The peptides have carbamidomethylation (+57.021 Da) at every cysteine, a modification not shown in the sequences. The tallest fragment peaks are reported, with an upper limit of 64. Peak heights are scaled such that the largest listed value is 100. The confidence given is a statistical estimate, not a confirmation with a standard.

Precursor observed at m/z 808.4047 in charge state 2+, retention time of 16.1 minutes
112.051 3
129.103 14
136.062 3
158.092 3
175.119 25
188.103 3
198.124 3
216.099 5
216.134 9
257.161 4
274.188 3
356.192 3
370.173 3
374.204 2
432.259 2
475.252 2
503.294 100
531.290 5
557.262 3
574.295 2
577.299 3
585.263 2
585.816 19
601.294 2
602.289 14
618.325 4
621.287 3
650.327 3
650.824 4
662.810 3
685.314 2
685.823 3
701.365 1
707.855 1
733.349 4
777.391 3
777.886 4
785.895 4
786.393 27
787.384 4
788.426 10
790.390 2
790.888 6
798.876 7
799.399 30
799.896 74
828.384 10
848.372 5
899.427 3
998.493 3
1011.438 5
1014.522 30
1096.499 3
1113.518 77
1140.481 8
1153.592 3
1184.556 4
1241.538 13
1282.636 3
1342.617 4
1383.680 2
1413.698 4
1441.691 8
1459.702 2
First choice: NTTERPEAVDAGTVR [99%]
PTMs: none
Formula: C65H110N22O26
Calculated monoisotopic mass: 1614.7962 Da
Share of listed intensity explained: 75%
Bonds covered: 11 of 14
From protein: UDP-N-acetylglucosamine 2-epimerase (wecB, A0A6L9JR82)
Protein's organism: Photorhabdus laumondii
Measured neutral mass: 1614.795 Da
Peak identities: y1 = 175.119, y2 = 274.188, y4 = 432.259, y5 = 503.294, y6 = 618.325, y8 = 788.426, y10 = 1014.522, y11^2+ = 585.816, b2 = 216.099, b5 = 602.289, b7 = 828.384, b8 = 899.427, b9 = 998.493, b10 = 1113.518, b10^2+ = 557.262, b11 = 1184.556, b12^2+ = 621.287, b13 = 1342.617, b14 = 1441.691, y1-NH3 = 158.092, y2-NH3 = 257.161, y6-NH3 = 601.294, y11-NH3 = 1153.592, y11-NH3^2+ = 577.299, y12-NH3 = 1282.636, y13-NH3 = 1383.680, b5-NH3 = 585.263, b10-NH3 = 1096.499, b13-H2O^2+ = 662.810, a2 = 188.103, a5 = 574.295, a14 = 1413.698, precursor-H2O^2+ = 799.399, precursor-NH3^2+ = 799.896

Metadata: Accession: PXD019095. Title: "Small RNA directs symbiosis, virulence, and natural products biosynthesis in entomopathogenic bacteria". This one is from Photorhabdus laumondii. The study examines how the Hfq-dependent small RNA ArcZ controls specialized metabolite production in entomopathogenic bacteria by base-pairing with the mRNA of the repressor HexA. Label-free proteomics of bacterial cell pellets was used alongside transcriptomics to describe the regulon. Proteolytic enzyme: trypsin. Recorded on Q Exactive.